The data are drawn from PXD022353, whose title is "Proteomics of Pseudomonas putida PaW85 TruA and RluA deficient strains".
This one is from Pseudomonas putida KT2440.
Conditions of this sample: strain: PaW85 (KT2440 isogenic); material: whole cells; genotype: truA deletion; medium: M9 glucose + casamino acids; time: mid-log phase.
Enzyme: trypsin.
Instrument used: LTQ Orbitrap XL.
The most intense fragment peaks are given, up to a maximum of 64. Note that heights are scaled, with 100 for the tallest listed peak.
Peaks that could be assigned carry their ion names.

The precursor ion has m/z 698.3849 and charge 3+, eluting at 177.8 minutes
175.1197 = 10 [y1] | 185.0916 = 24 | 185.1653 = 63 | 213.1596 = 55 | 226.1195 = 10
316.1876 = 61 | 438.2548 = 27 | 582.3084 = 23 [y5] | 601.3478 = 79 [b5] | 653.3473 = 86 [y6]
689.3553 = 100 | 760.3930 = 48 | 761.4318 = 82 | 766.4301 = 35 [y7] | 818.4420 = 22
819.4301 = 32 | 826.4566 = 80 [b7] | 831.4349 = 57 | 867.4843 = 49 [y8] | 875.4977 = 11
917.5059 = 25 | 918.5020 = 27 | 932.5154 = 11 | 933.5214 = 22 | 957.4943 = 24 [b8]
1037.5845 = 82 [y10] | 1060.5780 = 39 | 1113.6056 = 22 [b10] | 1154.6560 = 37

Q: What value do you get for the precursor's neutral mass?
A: The calculation (m/z − 1.00728) × 3 returns 2092.133 Da.

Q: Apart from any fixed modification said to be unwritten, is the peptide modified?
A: No.

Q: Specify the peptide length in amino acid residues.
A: The peptide has 19 residues.

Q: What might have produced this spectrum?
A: RSMILPQMVGLTIAVHNGR, confident
Likely interfering peptide: VLAGELGGKLPIIAAGGITEGR [z=3] - 213.16 = b2; 689.36 = y7; 760.39 = y8; 831.43 = y9; 1154.66 = y12